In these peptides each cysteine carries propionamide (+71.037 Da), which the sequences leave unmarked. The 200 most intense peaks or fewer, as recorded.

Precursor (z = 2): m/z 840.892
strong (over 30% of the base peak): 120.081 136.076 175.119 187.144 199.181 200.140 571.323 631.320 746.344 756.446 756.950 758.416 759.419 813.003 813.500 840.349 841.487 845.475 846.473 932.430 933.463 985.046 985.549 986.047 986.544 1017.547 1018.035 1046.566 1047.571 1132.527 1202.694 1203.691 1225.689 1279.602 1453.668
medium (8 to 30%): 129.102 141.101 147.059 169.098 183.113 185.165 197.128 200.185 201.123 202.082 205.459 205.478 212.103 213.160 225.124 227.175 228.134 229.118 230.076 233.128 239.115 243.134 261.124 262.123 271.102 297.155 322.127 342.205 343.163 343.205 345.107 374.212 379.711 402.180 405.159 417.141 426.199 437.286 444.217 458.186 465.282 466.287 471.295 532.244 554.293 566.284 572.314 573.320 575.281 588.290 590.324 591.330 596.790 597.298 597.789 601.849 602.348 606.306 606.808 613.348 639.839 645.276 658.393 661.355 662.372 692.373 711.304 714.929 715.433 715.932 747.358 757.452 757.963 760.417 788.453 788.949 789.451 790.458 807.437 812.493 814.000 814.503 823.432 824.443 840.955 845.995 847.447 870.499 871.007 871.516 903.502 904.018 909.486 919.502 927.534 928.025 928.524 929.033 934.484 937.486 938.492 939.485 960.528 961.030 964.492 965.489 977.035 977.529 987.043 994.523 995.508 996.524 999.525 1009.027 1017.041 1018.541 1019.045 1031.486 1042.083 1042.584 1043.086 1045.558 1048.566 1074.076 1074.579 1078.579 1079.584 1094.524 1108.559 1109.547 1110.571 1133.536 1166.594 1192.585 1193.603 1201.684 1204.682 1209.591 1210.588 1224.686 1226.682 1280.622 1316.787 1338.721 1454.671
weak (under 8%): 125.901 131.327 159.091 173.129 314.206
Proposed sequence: NICFTVWDVGGQDR
Reliability: 99%
Other possibilities: nothing close
Mods: only the fixed ones; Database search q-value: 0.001; Protein: ADP-ribosylation factor 4 (ARF4, P18085); Position in protein: 60-73; Neutral mass: 1679.769 Da
Labelled peaks:
- y8, 932.430
- y10, 1132.527
- a2, 200.140
- y12, 1453.668
- y6, 631.320
- y11, 1279.602
- y7, 746.344
- immonium F, 120.081
- y1, 175.119
- y9, 1031.486
- y10 isotope, 1133.536
- y12 isotope, 1454.671
- y5, 532.244
- b2, 228.134
- b3, 402.180
- immonium W, 159.091

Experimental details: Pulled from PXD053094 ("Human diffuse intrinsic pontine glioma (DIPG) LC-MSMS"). Organism of origin: Homo sapiens. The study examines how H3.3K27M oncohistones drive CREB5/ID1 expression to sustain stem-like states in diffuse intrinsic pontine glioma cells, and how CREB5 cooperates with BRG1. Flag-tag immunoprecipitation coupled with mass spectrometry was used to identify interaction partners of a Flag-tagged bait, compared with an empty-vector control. The sample: material: anti-Flag immunoprecipitate from whole-cell lysate; extract: Flag affinity pull-down, SDS-PAGE gel bands. The digestion used trypsin. Mass spectrometer: Q Exactive HF. Fragmentation method: HCD.